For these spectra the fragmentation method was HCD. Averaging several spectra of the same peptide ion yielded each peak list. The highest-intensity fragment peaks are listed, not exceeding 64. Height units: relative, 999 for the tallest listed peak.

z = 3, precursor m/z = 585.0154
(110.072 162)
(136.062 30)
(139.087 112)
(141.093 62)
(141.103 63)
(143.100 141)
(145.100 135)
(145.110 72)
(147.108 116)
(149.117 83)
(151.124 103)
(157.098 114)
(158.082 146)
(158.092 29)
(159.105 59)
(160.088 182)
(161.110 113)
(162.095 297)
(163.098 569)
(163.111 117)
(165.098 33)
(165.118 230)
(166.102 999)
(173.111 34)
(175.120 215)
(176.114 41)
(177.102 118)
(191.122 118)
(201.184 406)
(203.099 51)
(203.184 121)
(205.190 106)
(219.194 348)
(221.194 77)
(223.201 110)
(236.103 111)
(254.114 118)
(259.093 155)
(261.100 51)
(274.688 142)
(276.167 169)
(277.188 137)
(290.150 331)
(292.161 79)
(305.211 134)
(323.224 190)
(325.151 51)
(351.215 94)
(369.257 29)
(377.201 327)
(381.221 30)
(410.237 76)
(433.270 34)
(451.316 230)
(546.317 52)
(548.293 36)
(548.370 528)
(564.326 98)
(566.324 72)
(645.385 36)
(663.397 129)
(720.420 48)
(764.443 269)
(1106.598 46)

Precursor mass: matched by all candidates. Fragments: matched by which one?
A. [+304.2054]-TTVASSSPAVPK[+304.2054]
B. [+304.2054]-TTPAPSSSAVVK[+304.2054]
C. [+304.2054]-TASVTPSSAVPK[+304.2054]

The answer is C, [+304.2054]-TASVTPSSAVPK[+304.2054].

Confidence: 0.99
Fragment matches: 451.316 is y1 | 548.370 is y2 | 274.688 is y2^2 | 564.326 is b3 | 663.397 is b4 | 764.443 is b5 | 1106.598 is b9 | 546.317 is b3-18 | 645.385 is b4-18 | 305.211 is whole tag